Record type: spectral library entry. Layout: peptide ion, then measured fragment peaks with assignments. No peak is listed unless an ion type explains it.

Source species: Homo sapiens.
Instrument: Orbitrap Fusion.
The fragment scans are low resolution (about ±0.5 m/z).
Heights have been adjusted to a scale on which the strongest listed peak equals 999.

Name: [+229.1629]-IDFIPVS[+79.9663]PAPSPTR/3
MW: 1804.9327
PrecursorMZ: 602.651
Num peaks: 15
363.1 72 y7^2+
397.6 64 y8-H3PO4^2+
495.7 117 y10-H3PO4^2+
540.9 206 b8-H3PO4^2+
544.7 999 y10^2+
557.2 148 y5
576.2 89 b9-H3PO4^2+
628.2 49 y6
718.3 802 b4
719.4 96 b4 isotope
725.2 27 y7
983.5 51 b7-H3PO4
984.4 38 b7-H3PO4 isotope
1081.4 25 b7
1088.3 24 y10
Match probability: 99%

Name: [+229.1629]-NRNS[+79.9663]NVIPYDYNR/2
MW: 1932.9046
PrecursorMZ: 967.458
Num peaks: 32
434.2 270 y3-H2O
435.2 65 y3-H2O isotope
452.2 634 y3
500.3 59 b2
567.1 43 y4
614.3 60 b3
683.3 176 b4-H3PO4
692.8 53 b10-H3PO4^2+
809.3 517 y6-H2O
827.3 999 y6
828.3 66 y6 isotope
896.5 170 b6-H3PO4
940.3 187 y7
941.4 42 y7 isotope
958.6 824 precursor-H2O^2+
994.4 113 b6
1009.4 189 b7-H3PO4
1010.4 94 b7-H3PO4 isotope
1039.4 54 y8
1090.4 54 b7-NH3
1107.5 694 b7
1153.5 170 y9
1222.5 100 y10-H3PO4
1336.5 63 y11-H3PO4
1367.6 111 b9
1384.6 593 b10-H3PO4
1385.5 95 b10-H3PO4 isotope
1465.5 41 b10-NH3
1482.6 473 b10
1483.6 35 b10 isotope
1661.7 66 b12-H3PO4
1662.6 37 b12-H3PO4 isotope
Match probability: 99%

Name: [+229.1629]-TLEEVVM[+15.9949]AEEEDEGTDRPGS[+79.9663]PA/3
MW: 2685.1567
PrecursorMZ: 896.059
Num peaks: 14
187.0 264 y2
410.1 224 y5-H3PO4
450.9 334 b6^2+
508.1 159 y5
573.2 213 b3
702.3 528 b4
703.1 148 b4 isotope
801.3 999 b5
802.3 179 b5 isotope
839.4 301 y9-H3PO4
900.5 972 b6
1118.4 162 b8
1138.7 132 b18^2+
1201.5 215 b20-H3PO4^2+
Match probability: 95%